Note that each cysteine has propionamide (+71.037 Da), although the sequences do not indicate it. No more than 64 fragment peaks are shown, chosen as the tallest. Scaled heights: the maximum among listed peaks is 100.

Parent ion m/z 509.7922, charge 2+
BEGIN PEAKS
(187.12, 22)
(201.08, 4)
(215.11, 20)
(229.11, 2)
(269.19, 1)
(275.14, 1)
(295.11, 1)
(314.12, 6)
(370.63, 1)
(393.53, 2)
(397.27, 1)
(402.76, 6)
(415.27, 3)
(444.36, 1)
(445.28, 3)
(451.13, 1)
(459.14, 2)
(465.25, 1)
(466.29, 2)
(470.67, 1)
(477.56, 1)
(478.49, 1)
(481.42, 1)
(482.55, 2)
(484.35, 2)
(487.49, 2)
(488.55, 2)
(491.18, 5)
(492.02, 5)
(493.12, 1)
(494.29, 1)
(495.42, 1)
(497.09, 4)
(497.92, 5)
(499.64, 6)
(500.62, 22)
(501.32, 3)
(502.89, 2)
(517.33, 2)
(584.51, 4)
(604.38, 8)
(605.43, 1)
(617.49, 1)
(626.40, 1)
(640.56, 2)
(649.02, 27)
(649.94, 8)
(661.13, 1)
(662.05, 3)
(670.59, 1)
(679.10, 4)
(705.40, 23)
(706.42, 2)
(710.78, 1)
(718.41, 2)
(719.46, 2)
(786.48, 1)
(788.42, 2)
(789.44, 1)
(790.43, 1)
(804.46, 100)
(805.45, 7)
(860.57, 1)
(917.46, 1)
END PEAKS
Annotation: 604.38 (y6); 705.40 (y7); 804.46 (y8); 402.76 (y8^2); 215.11 (b2); 314.12 (b3); 415.27 (b4); 201.08 (y2-NH3); 187.12 (a2); 500.62 (precursor-H2O^2); 605.43 (y6 M+1); 706.42 (y7 M+1); 805.45 (y8 M+1)
Call: TIVTSELGAK, confident
Mods: none; Elemental formula: C44H79N11O16; Monoisotopic mass: 1017.5706 Da; Precursor mass error: -0.8 ppm; Intensity explained: 63%; Bond coverage: 3 of 9; From protein: Phosphoglucomutase (pgmA, Q183L5); Order not shown by the fragments: T1-I2, S5-K10

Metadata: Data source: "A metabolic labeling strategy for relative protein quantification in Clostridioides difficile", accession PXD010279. Material from Clostridioides difficile 630 was analysed. The study establishes 15N metabolic labeling for relative protein quantification in Clostridioides difficile 630Δerm. Cytosolic proteomes of cells grown in complex medium (BHI) and two minimal media (CDMM, CDCM), harvested in late exponential and early stationary phase in biological triplicates, were spiked with a 15N-labelled heavy standard and compared with label-free quantification (NSAF, LFQ). Sample details: strain: 630Δerm; material: cells; extract: cytosolic protein fraction; medium: brain heart infusion (BHI) complex medium; time: late exponential phase; internal standard: 15N-labelled cells grown on 15N-CDCM. The sample was digested using trypsin. Run on LTQ Orbitrap Velos, fragmented with CID. Low-resolution MS/MS; allow 0.5 m/z on fragment masses.